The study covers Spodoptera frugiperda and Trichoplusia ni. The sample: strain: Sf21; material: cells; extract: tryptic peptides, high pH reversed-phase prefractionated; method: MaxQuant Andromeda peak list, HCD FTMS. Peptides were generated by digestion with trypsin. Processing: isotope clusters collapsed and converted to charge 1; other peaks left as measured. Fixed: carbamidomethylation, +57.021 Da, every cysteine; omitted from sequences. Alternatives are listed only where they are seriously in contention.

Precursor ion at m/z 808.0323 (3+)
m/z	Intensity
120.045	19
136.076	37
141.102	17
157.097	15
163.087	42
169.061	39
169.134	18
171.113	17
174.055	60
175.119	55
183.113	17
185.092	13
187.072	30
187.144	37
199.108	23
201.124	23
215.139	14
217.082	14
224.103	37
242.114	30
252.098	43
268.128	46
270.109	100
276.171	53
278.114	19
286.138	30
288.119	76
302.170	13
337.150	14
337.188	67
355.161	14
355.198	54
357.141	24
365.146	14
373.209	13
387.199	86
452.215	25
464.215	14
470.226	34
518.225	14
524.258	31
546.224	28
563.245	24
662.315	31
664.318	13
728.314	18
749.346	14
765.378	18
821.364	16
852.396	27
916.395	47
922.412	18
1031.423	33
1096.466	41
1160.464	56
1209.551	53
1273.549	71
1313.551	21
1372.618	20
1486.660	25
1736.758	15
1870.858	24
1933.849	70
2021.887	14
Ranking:
* EGTISPTSYNVIEDSTGM[Oxidation]HPDR: confident
Mods: oxidation on M18
Elemental formula: C100H156N28O40S
Error: -0.1 ppm
Intensity explained: 55%
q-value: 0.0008
From protein: Piwi-like protein Siwi (LOC118265711, A0A2H1VJ96)
Annotated peaks: b3-H2O at 270.109; y3 at 387.199; b3 at 288.119; y11 at 1273.549; y10 at 1160.464; y1 at 175.119; y11-CH4SO at 1209.551; y8 at 916.395; int SPT-H2O at 268.128; y10-CH4SO at 1096.466; b2-H2O at 169.061; Imm-Y at 136.076; b5-H2O at 470.226; y9 at 1031.423; int PTSYNV at 662.315; y4 at 524.258; int SPT at 286.138; b2 at 187.072; y8-CH4SO at 852.396; y13 at 1486.660; y17-CH4SO at 1870.858; int PTSYN at 563.245; y12 at 1372.618; y6 at 728.314; y15 at 1736.758; int SYNV at 464.215; int SYN at 365.146; y18 at 2021.887; y6-CH4SO at 664.318; int TIS at 302.170